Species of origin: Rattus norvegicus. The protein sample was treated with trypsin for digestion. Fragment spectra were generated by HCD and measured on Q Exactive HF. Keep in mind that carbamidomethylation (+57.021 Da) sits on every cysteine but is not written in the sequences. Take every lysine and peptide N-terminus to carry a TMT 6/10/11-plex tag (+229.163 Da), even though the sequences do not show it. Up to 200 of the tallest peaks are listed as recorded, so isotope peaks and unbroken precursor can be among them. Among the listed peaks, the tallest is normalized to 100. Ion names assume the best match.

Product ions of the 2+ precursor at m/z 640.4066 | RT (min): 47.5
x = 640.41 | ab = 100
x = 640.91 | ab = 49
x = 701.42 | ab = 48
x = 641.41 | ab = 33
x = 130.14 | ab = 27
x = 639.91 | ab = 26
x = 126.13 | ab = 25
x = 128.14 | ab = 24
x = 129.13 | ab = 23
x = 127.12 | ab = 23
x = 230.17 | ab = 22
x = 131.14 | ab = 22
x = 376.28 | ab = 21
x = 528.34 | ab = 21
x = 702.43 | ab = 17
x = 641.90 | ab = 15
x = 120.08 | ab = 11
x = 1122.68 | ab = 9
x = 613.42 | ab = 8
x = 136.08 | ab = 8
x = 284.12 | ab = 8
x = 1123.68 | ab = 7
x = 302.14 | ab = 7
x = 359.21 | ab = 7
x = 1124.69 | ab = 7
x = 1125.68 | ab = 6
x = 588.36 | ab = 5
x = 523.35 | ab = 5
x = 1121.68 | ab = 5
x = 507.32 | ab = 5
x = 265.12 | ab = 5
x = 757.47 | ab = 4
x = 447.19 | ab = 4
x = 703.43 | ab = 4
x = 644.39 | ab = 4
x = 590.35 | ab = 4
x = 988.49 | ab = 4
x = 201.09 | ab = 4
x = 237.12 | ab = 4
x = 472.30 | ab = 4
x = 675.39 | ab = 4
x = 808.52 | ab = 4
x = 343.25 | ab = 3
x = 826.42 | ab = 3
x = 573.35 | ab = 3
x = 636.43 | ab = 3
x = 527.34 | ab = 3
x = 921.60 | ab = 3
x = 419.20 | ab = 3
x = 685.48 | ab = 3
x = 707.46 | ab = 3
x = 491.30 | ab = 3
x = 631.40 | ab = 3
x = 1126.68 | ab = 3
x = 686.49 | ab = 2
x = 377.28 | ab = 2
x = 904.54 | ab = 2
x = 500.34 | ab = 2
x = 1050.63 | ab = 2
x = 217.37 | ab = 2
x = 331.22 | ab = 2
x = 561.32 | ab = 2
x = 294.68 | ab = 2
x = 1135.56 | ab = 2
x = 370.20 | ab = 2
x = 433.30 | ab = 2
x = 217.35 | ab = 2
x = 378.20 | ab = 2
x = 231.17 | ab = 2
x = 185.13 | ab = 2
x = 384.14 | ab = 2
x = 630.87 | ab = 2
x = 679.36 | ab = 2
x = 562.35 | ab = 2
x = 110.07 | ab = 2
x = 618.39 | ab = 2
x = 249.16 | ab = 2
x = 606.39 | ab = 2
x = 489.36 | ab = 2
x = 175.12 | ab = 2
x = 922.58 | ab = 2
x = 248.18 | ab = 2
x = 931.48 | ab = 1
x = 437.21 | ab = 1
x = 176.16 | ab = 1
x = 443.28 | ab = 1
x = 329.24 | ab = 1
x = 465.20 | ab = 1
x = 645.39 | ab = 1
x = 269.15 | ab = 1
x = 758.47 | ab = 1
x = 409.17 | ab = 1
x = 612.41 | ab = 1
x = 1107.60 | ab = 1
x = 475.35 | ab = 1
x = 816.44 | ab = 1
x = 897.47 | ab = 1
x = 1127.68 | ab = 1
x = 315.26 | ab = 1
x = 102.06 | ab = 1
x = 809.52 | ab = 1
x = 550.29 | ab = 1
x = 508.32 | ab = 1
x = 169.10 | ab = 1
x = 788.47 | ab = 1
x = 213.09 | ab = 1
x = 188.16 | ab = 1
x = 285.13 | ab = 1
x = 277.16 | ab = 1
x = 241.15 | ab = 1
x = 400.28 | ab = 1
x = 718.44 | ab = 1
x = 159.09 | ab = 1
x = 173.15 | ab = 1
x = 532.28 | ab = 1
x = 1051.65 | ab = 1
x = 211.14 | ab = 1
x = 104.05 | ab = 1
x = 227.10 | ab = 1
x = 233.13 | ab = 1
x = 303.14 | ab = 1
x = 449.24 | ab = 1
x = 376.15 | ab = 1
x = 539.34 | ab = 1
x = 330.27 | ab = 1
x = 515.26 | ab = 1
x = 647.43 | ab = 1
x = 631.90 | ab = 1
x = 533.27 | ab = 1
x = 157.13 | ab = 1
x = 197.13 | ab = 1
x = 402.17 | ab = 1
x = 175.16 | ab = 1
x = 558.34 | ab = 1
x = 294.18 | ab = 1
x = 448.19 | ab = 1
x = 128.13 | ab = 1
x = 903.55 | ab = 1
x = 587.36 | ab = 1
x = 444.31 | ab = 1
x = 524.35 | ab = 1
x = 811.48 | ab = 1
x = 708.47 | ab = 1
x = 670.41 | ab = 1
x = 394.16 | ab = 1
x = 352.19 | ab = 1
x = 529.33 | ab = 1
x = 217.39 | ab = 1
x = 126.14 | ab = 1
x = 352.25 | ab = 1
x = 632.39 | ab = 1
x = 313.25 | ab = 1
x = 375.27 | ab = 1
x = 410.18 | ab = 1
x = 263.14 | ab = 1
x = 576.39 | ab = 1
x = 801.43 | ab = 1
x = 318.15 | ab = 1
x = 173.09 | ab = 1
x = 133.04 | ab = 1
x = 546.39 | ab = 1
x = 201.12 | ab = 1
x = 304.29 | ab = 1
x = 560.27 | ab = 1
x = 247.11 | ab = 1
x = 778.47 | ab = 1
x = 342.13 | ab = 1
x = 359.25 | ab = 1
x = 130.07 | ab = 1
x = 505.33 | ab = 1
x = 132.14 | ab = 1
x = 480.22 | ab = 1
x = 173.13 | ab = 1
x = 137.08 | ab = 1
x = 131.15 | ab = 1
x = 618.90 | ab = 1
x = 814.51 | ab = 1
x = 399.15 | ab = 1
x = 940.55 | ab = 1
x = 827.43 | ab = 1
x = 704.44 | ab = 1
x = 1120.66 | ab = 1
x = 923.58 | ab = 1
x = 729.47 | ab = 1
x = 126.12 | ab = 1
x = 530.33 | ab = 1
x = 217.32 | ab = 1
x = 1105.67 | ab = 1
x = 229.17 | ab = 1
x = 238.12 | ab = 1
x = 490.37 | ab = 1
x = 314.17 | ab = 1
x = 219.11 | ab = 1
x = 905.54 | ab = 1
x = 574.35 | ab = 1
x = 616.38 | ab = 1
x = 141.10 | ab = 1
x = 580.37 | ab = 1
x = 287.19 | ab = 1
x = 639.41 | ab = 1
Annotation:
y1	376.28
y2	523.35
y3	636.43
y4	707.46
y5	808.52
y6	921.60
b1	359.21
b2	472.30
b3	573.35
b4	644.39
b5	757.47
b6	904.54
y1-NH3	359.25
a1	331.22
a2	444.31
a5	729.47
parent-H2O++	631.40
parent++	640.41
imm(E)	102.06
imm(F)	120.08
whole tag	230.17
tag reporter	126.12
tag reporter	126.13
tag reporter	127.12
tag reporter	128.13
tag reporter	128.14
tag reporter	129.13
tag reporter	130.14
tag reporter	131.14
tag reporter	131.15
tag reporter isotope	132.14
whole tag isotope	231.17
y1 isotope	377.28
y2 isotope	524.35
b3 isotope	574.35
parent-H2O++ isotope	631.90
parent++ isotope	640.91
parent++ 2nd isotope	641.41
b4 isotope	645.39
y4 isotope	708.47
b5 isotope	758.47
y5 isotope	809.52
b6 isotope	905.54
Peptide call: ELTALFK
Chance of being right: 0.99
Mass error: +2.6 ppm
Intensity explained: 53%
Bonds covered: 6 of 6
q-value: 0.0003
Measured neutral mass: 1278.799 Da
Order not fixed by the main ion series: none